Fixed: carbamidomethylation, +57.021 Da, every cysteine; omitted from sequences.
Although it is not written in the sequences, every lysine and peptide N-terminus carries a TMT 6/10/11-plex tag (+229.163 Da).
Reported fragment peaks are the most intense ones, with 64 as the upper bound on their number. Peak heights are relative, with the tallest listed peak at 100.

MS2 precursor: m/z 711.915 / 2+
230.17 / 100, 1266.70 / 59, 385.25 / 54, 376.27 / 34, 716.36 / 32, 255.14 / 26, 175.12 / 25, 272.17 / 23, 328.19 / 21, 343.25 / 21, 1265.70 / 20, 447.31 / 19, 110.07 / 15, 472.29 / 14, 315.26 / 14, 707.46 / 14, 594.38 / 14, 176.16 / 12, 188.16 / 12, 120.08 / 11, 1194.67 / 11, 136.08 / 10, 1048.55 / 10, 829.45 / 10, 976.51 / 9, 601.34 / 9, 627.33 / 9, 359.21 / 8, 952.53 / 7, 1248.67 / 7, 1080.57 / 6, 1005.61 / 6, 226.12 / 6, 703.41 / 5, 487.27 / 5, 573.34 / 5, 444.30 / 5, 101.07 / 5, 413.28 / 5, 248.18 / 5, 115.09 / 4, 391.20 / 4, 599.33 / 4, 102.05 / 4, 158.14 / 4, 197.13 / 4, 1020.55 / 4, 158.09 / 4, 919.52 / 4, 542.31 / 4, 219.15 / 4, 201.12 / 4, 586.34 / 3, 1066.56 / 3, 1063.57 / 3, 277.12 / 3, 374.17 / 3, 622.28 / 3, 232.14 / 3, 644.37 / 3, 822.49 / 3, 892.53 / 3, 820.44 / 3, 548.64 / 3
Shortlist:
1. LEEDLFAK (confidence 99%)
Molecular formula: C60[13C]8H109N11[15N]2O19 | Bond coverage: 7 of 7 | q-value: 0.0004 | Observed mass: 1421.815 Da
Peak annotations:
mz,ion
376.27,y1 +K
447.31,y2 +A
594.38,y3 +F
707.46,y4 +L
822.49,y5 +D
1080.57,y7 +EE
343.25,b1 +L
472.29,b2 +E
601.34,b3 +E
716.36,b4 +D
829.45,b5 +L
976.51,b6 +F
315.26,a1
444.30,a2
573.34,a3
703.41,p-NH3^2
102.05,E immonium
120.08,F immonium
230.17,intact tag

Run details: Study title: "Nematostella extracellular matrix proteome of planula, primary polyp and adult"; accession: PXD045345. The sample derives from Nematostella vectensis. Experimental condition: material: decellularized mesoglea (extracellular matrix). Protein cleavage by trypsin. Instrument for these spectra: Q Exactive.